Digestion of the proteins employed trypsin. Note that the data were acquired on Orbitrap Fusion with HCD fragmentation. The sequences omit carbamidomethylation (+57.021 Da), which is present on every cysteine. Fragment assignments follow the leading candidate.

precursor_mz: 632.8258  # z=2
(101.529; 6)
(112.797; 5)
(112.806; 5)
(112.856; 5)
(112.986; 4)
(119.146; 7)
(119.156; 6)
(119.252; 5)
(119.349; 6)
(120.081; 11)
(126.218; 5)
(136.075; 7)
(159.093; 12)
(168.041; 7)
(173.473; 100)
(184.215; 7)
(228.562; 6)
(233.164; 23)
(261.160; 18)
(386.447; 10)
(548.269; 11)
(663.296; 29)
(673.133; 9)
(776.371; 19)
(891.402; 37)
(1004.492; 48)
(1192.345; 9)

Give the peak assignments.
548.27 -> y5, 663.30 -> y6, 776.37 -> y7, 891.40 -> y8, 261.16 -> b2, 1004.49 -> b9, 233.16 -> a2, 120.08 -> imm. F

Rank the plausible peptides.
FLIDLDGTENK
Probability correct: 0.99

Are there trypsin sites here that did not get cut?
There are none.